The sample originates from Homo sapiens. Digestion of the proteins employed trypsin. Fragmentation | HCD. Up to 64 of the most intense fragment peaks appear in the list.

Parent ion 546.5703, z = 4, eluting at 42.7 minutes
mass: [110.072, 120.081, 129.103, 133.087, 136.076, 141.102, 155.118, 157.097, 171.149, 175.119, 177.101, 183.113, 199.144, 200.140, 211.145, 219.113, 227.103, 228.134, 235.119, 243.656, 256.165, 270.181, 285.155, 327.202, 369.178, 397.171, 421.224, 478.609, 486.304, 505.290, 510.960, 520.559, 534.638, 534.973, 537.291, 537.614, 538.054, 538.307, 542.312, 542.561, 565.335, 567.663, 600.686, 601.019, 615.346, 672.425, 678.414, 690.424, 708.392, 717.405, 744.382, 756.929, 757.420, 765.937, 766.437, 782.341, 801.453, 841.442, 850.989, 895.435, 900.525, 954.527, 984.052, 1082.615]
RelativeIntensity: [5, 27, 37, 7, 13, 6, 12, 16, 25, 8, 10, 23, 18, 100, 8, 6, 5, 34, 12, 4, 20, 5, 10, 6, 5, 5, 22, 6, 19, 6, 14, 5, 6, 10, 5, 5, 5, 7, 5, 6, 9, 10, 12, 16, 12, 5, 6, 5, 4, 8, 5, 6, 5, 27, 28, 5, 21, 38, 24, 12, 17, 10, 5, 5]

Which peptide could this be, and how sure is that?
{"NLGVVVAPHTLKLPEEPITR": "99%"}

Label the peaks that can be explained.
- 110.072: H immonium
- 129.103: int(GV-CO)
- 157.097: int(GV)
- 171.149: int(VV-CO)
- 175.119: y1
- 199.144: int(VV)
- 200.140: a2
- 211.145: int(LP)
- 227.103: int(PE)
- 228.134: b2
- 235.119: int(PH)
- 243.656: y4++
- 256.165: int(GVV)
- 270.181: int(LGV)
- 285.155: b3
- 421.224: y7++
- 478.609: y12+++
- 486.304: y4
- 510.960: y13+++
- 534.638: y14+++
- 534.973: y14+++ M+1
- 542.312: parent-NH3++++
- 542.561: parent-NH3++++ M+1
- 565.335: b6-NH3
- 567.663: y15+++
- 600.686: y16+++
- 601.019: y16+++ M+1
- 615.346: y5
- 717.405: y12++
- 744.382: y6
- 756.929: y13-H2O++
- 757.420: y13-NH3++
- 765.937: y13++
- 766.437: y13++ M+1
- 801.453: y14++
- 841.442: y7
- 850.989: y15++
- 900.525: y16++
- 954.527: y8
- 1082.615: y9